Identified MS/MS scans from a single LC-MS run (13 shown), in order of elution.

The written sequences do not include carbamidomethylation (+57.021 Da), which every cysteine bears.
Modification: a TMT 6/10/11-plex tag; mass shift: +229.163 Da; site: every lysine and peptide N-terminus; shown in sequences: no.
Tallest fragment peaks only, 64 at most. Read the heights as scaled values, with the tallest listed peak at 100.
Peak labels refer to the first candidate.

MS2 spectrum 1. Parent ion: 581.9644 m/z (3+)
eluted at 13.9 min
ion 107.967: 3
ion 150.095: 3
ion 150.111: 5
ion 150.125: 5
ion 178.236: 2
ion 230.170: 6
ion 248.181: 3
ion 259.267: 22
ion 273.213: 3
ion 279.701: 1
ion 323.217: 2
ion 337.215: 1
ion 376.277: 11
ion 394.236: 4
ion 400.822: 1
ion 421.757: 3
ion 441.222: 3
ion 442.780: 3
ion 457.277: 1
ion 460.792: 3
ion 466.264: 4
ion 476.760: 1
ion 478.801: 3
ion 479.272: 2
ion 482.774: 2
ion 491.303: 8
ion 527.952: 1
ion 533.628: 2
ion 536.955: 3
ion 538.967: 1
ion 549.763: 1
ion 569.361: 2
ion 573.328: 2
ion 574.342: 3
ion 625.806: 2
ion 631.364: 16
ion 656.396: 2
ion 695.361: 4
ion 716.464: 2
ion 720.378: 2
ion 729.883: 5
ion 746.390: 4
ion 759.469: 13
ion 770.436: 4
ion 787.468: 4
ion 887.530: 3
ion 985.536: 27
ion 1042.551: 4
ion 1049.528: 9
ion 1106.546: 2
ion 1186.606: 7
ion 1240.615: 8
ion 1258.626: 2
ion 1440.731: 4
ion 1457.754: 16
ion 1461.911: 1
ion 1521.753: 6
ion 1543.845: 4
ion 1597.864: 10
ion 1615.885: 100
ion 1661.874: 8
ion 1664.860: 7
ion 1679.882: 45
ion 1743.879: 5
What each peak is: {"376.277": "y1 +K", "491.303": "y2 +D", "695.361": "y4 +GM(ox)", "337.215": "b4++", "787.468": "b5 +N", "394.236": "b5++", "1049.528": "b7 +M(ox)D", "1106.546": "b8 +G", "574.342": "y3-CH4SO", "631.364": "y4-CH4SO", "746.390": "y5-CH4SO", "569.361": "b3-NH3", "656.396": "b4-NH3", "770.436": "b5-NH3", "1042.551": "b8-CH4SO", "759.469": "a5", "1743.879": "p", "230.170": "tag ion"}
Suggested sequence: RTVSNM(ox)DGM(ox)DK (confidence 0.90)
Mass error: +1.0 ppm | Order not shown by the fragments: R1-S4, M6-D7

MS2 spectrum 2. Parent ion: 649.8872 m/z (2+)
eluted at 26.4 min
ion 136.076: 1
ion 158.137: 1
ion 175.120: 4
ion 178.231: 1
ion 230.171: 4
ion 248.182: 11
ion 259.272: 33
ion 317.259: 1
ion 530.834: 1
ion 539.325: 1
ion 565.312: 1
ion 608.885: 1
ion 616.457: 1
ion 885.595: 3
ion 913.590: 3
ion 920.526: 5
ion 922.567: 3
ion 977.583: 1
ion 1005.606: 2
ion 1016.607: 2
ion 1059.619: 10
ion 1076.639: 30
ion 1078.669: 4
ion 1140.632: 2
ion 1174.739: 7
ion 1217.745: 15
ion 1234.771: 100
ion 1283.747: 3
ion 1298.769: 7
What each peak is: {"175.120": "y1 +R", "565.312": "y5", "922.567": "y6 +K", "977.583": "b5", "913.590": "b5-CH4SO", "1298.769": "p", "230.171": "tag ion"}
Suggested sequence: M(ox)KGSVFR (confidence 0.90)
Mass error: +1.2 ppm | Order not shown by the fragments: G3-V5

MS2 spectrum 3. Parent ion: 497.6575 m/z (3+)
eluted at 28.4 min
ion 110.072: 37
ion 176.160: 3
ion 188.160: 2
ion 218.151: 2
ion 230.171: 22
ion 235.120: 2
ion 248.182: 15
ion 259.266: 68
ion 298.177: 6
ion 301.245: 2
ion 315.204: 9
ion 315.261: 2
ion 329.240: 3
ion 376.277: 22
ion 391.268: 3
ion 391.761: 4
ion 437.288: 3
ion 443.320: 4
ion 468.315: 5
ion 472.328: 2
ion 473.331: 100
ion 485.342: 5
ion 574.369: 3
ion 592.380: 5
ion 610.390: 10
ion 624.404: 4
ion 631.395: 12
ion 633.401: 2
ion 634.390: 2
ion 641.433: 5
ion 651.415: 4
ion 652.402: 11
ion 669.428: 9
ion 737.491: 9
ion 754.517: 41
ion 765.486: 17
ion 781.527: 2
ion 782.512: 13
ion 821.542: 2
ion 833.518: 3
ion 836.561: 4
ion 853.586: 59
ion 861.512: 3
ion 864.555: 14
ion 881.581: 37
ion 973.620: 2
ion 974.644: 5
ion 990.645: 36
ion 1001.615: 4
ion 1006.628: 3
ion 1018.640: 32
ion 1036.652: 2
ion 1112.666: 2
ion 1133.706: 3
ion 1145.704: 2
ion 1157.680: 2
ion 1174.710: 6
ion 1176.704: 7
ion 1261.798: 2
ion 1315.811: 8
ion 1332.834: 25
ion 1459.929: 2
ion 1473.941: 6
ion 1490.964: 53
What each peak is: {"376.277": "y1 +K", "473.331": "y2 +P", "610.390": "y3 +H", "1006.628": "y7", "329.240": "b1 +V", "485.342": "b2 +R", "669.428": "b4 +PS", "782.512": "b5 +I", "391.761": "b5++", "881.581": "b6 +V", "1018.640": "b7 +H", "592.380": "y3-H2O", "1145.704": "y8-NH3", "468.315": "b2-NH3", "651.415": "b4-H2O", "652.402": "b4-NH3", "765.486": "b5-NH3", "864.555": "b6-NH3", "1001.615": "b7-NH3", "301.245": "a1", "641.433": "a4", "754.517": "a5", "853.586": "a6", "990.645": "a7", "1490.964": "p", "235.120": "internal-HP", "298.177": "internal-PSI", "110.072": "imm. H", "230.171": "tag ion"}
Suggested sequence: VRPSIVHPK (confidence 0.99)
Mass error: +0.5 ppm | Order not shown by the fragments: P3-S4

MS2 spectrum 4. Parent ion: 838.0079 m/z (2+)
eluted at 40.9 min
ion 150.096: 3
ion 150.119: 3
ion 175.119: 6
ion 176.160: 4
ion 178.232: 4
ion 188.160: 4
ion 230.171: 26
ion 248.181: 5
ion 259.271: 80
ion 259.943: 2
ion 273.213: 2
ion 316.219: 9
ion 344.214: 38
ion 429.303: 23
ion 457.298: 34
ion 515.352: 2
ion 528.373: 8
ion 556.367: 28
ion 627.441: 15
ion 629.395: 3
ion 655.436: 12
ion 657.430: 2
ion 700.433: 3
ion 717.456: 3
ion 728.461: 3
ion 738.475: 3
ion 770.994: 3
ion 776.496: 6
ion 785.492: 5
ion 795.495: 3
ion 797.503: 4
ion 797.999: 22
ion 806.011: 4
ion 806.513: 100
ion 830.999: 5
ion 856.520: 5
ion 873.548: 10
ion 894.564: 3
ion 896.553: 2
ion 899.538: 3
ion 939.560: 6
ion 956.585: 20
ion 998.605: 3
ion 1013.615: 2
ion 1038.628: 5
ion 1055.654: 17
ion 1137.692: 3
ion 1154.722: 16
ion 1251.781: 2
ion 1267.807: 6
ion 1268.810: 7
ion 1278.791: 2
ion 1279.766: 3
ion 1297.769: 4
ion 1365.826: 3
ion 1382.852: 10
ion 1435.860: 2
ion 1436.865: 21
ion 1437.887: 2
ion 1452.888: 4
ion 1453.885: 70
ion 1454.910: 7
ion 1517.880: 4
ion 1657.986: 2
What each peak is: {"175.119": "y1 +R", "717.456": "y4 +ANK", "873.548": "y6 +GV", "344.214": "b1 +N", "457.298": "b2 +I", "556.367": "b3 +V", "655.436": "b4 +V", "515.352": "y2-NH3", "629.395": "y3-NH3", "700.433": "y4-NH3", "856.520": "y6-NH3", "956.585": "y7-CH4SO", "1055.654": "y8-CH4SO", "1154.722": "y9-CH4SO", "1267.807": "y10-CH4SO", "738.475": "b5-CH4SO", "795.495": "b6-CH4SO", "894.564": "b7-CH4SO", "316.219": "a1", "429.303": "a2", "528.373": "a3", "627.441": "a4", "806.011": "p-CH4SO++", "230.171": "tag ion", "1268.810": "y10-CH4SO 13C"}
Suggested sequence: NIVVM(ox)GVANKR (confidence 0.99)
Mass error: -0.2 ppm | Order not shown by the fragments: G6-V7, A8-K10

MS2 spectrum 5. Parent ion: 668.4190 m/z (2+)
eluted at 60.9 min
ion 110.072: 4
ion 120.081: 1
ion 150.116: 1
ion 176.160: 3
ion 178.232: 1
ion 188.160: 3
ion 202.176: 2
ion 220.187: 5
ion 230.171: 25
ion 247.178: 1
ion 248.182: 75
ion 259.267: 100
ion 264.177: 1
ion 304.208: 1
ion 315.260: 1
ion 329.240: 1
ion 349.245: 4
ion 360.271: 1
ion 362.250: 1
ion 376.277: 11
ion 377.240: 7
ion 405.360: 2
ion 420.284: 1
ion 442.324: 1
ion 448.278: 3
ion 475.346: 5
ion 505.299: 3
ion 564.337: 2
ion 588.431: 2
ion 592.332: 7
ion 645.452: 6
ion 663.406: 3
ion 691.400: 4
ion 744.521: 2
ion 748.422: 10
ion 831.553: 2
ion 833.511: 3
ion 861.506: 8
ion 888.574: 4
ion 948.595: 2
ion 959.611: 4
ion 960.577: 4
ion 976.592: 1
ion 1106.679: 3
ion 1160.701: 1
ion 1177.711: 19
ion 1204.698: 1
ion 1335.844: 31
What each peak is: {"376.277": "y1 +K", "475.346": "y2 +V", "588.431": "y3 +L", "645.452": "y4 +G", "744.521": "y5 +V", "831.553": "y6 +S", "888.574": "y7 +G", "959.611": "y8 +A", "377.240": "b1 +F", "448.278": "b2 +A", "505.299": "b3 +G", "592.332": "b4 +S", "691.400": "b5 +V", "748.422": "b6 +G", "861.506": "b7 +L", "960.577": "b8 +V", "349.245": "a1", "420.284": "a2", "564.337": "a4", "663.406": "a5", "833.511": "a7", "1335.844": "p", "120.081": "imm. F", "230.171": "tag ion"}
Suggested sequence: FAGSVGLVK (confidence 0.90)
Mass error: -7.0 ppm | Order not shown by the fragments: none

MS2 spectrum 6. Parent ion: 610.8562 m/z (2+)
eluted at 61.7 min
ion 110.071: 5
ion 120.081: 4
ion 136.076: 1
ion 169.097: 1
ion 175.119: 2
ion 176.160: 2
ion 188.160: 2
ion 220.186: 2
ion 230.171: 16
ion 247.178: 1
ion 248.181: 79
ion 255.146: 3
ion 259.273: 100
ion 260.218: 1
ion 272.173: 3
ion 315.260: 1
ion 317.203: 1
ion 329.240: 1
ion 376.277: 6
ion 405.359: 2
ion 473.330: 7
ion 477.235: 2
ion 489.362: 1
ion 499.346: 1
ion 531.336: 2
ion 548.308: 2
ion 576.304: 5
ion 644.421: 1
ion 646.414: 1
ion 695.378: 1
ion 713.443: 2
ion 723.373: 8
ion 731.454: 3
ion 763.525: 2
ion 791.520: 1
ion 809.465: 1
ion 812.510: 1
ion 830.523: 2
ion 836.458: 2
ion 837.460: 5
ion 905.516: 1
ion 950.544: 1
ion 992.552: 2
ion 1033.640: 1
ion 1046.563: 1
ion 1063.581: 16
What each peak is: {"175.119": "y1 +R", "272.173": "y2 +P", "317.203": "b1 +S", "477.235": "b2 +C", "576.304": "b3 +V", "723.373": "b4 +F", "836.458": "b5 +I", "255.146": "y2-NH3", "548.308": "a3", "695.378": "a4", "120.081": "imm. F", "230.171": "tag ion"}
Suggested sequence: SCVFIIPR (confidence 0.90)
Mass error: +2.3 ppm | Order not shown by the fragments: none

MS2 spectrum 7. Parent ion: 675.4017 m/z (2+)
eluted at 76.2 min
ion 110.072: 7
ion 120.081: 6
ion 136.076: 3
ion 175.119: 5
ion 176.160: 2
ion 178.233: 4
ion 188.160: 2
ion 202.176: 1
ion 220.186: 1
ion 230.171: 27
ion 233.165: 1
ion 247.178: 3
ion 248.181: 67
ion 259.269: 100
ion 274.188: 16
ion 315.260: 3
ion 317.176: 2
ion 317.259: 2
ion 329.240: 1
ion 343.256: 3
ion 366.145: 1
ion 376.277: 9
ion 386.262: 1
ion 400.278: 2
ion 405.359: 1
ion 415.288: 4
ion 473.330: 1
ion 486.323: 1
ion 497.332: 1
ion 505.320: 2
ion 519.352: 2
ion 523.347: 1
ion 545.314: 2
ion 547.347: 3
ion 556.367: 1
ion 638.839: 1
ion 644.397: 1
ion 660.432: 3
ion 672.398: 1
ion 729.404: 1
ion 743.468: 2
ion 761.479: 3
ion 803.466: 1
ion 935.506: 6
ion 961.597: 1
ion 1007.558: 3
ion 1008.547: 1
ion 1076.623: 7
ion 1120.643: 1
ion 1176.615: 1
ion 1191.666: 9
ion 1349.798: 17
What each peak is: {"175.119": "y1 +R", "274.188": "y2 +V", "803.466": "y7", "1007.558": "y9 +GF", "343.256": "b1 +I", "400.278": "b2 +G", "547.347": "b3 +F", "660.432": "b4 +L", "761.479": "b5 +T", "961.597": "b7 +VT", "1076.623": "b8 +D", "743.468": "b5-H2O", "315.260": "a1", "519.352": "a3", "1349.798": "p", "120.081": "imm. F", "230.171": "tag ion"}
Suggested sequence: IGFLTVTDVR (confidence 0.99)
Mass error: -2.1 ppm | Order not shown by the fragments: V6-T7

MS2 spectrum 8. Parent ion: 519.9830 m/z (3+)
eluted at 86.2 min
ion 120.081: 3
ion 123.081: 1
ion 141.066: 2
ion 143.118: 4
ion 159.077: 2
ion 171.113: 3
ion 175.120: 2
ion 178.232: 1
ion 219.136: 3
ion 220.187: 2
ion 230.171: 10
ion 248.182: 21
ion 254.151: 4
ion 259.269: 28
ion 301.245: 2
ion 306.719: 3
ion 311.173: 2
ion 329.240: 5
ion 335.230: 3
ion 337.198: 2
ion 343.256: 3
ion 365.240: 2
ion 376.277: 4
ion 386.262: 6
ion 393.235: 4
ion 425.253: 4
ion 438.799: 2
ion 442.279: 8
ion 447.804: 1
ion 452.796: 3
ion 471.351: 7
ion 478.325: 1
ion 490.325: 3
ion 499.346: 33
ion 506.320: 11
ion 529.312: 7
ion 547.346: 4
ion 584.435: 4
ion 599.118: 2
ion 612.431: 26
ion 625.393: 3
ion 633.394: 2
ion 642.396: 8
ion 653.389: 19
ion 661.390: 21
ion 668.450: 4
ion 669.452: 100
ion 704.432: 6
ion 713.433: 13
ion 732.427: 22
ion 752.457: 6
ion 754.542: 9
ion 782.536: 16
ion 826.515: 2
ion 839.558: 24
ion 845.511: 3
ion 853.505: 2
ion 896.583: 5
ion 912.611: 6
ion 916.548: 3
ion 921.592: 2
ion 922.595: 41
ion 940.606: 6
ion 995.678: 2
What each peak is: {"175.120": "y1 +R", "442.279": "y4 +PGL", "529.312": "y5 +S", "642.396": "y6 +L", "713.433": "y7 +A", "826.515": "y8 +L", "343.256": "b1 +L", "490.325": "b2 +F", "547.346": "b3 +G", "661.390": "b4 +N", "732.427": "b5 +A", "845.511": "b6 +L", "916.548": "b7 +A", "425.253": "y4-NH3", "633.394": "a4", "704.432": "a5", "120.081": "imm. F", "230.171": "tag ion"}
Suggested sequence: LFGNALALSPGLR (confidence 0.99)
Mass error: +1.9 ppm | Order not shown by the fragments: P10-L12

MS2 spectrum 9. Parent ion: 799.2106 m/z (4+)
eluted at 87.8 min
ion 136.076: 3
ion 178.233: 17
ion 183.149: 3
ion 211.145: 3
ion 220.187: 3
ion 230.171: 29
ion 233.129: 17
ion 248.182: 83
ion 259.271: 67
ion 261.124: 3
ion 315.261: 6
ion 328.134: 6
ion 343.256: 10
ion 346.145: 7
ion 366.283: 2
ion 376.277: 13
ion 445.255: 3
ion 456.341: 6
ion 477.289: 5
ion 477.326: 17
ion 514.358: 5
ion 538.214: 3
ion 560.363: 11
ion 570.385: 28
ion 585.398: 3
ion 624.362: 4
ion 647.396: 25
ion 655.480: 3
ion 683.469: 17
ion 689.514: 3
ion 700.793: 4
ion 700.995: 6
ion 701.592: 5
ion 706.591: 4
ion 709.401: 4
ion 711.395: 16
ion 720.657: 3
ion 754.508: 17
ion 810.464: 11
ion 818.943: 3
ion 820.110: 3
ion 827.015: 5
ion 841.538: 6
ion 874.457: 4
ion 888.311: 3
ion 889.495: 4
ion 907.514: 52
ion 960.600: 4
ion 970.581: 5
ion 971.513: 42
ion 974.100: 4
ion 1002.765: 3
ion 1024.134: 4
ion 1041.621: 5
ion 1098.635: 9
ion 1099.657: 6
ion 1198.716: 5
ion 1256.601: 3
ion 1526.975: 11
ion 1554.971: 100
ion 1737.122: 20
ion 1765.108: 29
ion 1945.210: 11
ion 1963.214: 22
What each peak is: {"376.277": "y1 +K", "477.326": "y2 +T", "624.362": "y3 +M(ox)", "711.395": "y4 +S", "874.457": "y5 +Y", "971.513": "y6 +P", "343.256": "b1 +I", "456.341": "b2 +L", "570.385": "b3 +N", "683.469": "b4 +I", "754.508": "b5 +A", "841.538": "b6 +S", "970.581": "b7 +E", "1041.621": "b8 +A", "1098.635": "b9 +G", "1554.971": "b11 +VK", "1765.108": "b13 +PL", "1963.214": "b15 +PT", "560.363": "y3-CH4SO", "647.396": "y4-CH4SO", "810.464": "y5-CH4SO", "907.514": "y6-CH4SO", "1945.210": "b15-H2O", "315.261": "a1", "1526.975": "a11", "1737.122": "a13", "183.149": "internal-PL-CO", "211.145": "internal-PL", "233.129": "internal-PY-CO", "261.124": "internal-PY", "328.134": "internal-PTM(ox)-H2O", "346.145": "internal-PTM(ox)", "514.358": "internal-GVK", "585.398": "internal-AGVK", "136.076": "imm. Y", "230.171": "tag ion"}
Suggested sequence: ILNIASEAGVKPLPTM(ox)IPYSM(ox)TK (confidence 0.99)
Mass error: +0.7 ppm | Order not shown by the fragments: V10-K11, P12-L13, P14-T15, M16-I17

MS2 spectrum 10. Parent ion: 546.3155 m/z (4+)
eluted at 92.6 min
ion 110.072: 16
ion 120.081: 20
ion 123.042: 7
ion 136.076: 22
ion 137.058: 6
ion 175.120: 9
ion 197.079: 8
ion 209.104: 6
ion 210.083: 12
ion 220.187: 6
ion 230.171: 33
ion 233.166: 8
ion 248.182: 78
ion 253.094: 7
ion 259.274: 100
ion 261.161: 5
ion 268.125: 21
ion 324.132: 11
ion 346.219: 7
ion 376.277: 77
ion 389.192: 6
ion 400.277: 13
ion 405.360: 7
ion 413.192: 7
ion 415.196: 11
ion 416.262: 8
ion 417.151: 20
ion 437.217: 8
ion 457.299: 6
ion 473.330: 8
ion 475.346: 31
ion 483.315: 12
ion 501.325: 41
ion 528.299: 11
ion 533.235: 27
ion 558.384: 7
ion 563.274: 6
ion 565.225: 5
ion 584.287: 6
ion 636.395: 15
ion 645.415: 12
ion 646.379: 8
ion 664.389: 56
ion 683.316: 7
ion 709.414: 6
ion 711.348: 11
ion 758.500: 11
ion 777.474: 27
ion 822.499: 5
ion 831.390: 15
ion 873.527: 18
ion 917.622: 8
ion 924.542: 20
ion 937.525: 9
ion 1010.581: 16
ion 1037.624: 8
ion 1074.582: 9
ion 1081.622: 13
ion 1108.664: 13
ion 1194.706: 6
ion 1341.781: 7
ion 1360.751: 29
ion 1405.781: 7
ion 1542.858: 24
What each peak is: {"376.277": "y1 +K", "475.346": "y2 +V", "709.414": "y4 +SM(ox)", "822.499": "y5 +L", "937.525": "y6 +D", "1074.582": "y7 +H", "1405.781": "y10 +FIA", "400.277": "b2 +GL", "501.325": "b3 +T", "664.389": "b4 +Y", "777.474": "b5 +L", "924.542": "b6 +F", "1037.624": "b7 +I", "1108.664": "b8 +A", "1360.751": "b10 +HD", "558.384": "y3-CH4SO", "645.415": "y4-CH4SO", "758.500": "y5-CH4SO", "873.527": "y6-CH4SO", "1010.581": "y7-CH4SO", "1081.622": "y8-CH4SO", "1194.706": "y9-CH4SO", "1341.781": "y10-CH4SO", "483.315": "b3-H2O", "646.379": "b4-H2O", "1542.858": "b12-H2O", "473.330": "a3", "636.395": "a4", "209.104": "internal-AH", "233.166": "internal-LF-CO", "253.094": "internal-HD", "261.161": "internal-LF", "324.132": "internal-AHD", "437.217": "internal-IAHD", "110.072": "imm. H", "120.081": "imm. F", "136.076": "imm. Y", "230.171": "tag ion"}
Suggested sequence: GLTYLFIAHDLSM(ox)VK (confidence 0.99)
Mass error: +2.5 ppm | Order not shown by the fragments: G1-L2, S12-M13

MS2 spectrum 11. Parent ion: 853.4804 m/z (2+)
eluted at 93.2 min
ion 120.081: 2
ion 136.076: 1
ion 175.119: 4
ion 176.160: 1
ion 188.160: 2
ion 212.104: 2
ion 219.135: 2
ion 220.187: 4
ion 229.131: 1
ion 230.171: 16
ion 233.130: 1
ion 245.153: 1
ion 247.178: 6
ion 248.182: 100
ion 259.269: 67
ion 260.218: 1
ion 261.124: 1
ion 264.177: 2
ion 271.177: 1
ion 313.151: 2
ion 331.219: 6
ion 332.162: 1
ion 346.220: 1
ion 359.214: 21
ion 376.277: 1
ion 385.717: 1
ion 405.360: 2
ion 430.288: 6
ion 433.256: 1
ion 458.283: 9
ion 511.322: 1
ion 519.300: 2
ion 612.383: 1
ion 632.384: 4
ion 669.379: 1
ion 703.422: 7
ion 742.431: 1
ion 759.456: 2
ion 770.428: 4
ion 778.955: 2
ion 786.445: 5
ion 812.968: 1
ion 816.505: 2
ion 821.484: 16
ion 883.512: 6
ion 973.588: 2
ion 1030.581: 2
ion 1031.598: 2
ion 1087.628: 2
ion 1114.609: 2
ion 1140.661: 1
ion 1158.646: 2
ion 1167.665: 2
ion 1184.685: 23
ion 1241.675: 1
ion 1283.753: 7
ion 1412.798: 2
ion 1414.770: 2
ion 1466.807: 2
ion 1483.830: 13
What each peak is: {"175.119": "y1 +R", "519.300": "y8++", "359.214": "b1 +E", "458.283": "b2 +V", "669.379": "b4 +PN", "770.428": "b5 +T", "883.512": "b6 +L", "1030.581": "b7 +F", "1158.646": "b8 +Q", "271.177": "y2-NH3", "612.383": "y5-CH4SO", "759.456": "y6-CH4SO", "973.588": "y8-CH4SO", "1087.628": "y9-CH4SO", "1184.685": "y10-CH4SO", "1283.753": "y11-CH4SO", "1241.675": "b9-CH4SO", "331.219": "a1", "430.288": "a2", "742.431": "a5", "821.484": "p-CH4SO++", "120.081": "imm. F", "230.171": "tag ion"}
Suggested sequence: EVPNTLFQM(ox)LLR (confidence 0.99)
Mass error: +1.6 ppm | Order not shown by the fragments: P3-N4, M9-L11

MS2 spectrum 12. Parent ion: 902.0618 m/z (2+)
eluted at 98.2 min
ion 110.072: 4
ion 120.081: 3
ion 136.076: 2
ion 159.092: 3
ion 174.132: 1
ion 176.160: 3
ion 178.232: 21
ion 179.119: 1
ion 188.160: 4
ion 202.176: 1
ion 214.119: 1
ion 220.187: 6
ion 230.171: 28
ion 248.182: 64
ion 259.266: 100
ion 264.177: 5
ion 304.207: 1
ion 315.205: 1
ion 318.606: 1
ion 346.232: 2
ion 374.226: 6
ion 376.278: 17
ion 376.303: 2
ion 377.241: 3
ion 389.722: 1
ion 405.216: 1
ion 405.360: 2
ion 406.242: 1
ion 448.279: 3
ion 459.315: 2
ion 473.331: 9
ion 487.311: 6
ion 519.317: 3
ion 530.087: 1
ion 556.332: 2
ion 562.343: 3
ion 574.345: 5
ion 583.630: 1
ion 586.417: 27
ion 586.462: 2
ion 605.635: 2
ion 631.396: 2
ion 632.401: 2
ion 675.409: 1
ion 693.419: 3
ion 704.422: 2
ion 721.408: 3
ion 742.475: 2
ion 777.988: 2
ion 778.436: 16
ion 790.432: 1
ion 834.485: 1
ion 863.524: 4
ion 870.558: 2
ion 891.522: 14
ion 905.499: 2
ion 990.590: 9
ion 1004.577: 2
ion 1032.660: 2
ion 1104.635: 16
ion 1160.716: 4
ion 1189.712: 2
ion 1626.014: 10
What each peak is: {"376.278": "y1 +K", "586.417": "y3 +PI", "374.226": "b2 +GS", "487.311": "b3 +I", "574.345": "b4 +S", "721.408": "b5 +F", "778.436": "b6 +G", "891.522": "b7 +L", "990.590": "b8 +V", "1104.635": "b9 +N", "556.332": "b4-H2O", "346.232": "a2", "459.315": "a3", "693.419": "a5", "863.524": "a7", "405.216": "internal-ISFG", "120.081": "imm. F", "230.171": "tag ion"}
Suggested sequence: GSISFGLVNIPIK (confidence 0.99)
Mass error: +1.1 ppm | Order not shown by the fragments: G1-S2, P11-I12

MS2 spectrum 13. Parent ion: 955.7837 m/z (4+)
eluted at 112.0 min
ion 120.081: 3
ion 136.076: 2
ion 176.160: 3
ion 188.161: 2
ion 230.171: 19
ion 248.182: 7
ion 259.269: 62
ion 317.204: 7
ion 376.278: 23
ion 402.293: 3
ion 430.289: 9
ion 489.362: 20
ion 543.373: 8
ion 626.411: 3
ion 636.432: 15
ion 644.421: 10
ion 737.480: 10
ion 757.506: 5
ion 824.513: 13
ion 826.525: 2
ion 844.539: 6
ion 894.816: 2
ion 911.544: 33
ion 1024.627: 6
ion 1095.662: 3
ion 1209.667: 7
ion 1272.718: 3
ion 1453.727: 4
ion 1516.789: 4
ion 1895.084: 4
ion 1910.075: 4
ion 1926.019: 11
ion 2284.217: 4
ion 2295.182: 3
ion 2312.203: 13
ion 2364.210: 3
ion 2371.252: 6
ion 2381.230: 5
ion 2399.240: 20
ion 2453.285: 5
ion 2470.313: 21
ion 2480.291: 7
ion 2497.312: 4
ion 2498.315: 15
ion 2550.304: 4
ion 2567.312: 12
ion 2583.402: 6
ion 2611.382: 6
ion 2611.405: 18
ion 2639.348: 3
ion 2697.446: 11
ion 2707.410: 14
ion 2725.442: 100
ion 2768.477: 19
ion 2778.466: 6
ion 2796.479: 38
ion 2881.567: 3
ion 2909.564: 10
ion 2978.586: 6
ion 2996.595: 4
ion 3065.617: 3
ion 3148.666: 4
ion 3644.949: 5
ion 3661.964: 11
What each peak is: {"376.278": "y1 +K", "489.362": "y2 +L", "636.432": "y3 +F", "737.480": "y4 +T", "824.513": "y5 +S", "911.544": "y6 +S", "1024.627": "y7 +I", "1095.662": "y8 +A", "1895.084": "y15", "317.204": "b1 +S", "430.289": "b2 +L", "543.373": "b3 +L", "644.421": "b4 +T", "757.506": "b5 +L", "844.539": "b6 +S", "1209.667": "b9 +YSD", "1453.727": "b11 +ED", "1926.019": "b13 +KD", "2312.203": "b16 +RTE", "2399.240": "b17 +S", "2498.315": "b18 +V", "2611.382": "b19 +L", "2725.442": "b20 +N", "2796.479": "b21 +A", "2909.564": "b22 +I", "2996.595": "b23 +S", "626.411": "b4-H2O", "826.525": "b6-H2O", "2295.182": "b16-NH3", "2381.230": "b17-H2O", "2480.291": "b18-H2O", "2707.410": "b20-H2O", "2778.466": "b21-H2O", "2978.586": "b23-H2O", "3065.617": "b24-H2O", "402.293": "a2", "2284.217": "a16", "2371.252": "a17", "2470.313": "a18", "2583.402": "a19", "2697.446": "a20", "2768.477": "a21", "2881.567": "a22", "120.081": "imm. F", "136.076": "imm. Y", "230.171": "tag ion"}
Suggested sequence: SLLTLSYSDEDKDRTESVLNAISSTFLK (confidence 0.90)
Mass error: +7.7 ppm | Order not shown by the fragments: Y7-D9, E10-D11, K12-D13, R14-E16

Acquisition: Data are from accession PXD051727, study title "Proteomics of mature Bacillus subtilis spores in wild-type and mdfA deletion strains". Taxonomy: Bacillus subtilis PY79. The sample: strain: PY79; material: mature spores; extract: high pH reversed-phase peptide fraction; fraction: 8. The digestion used trypsin. The instrument used was Orbitrap Fusion.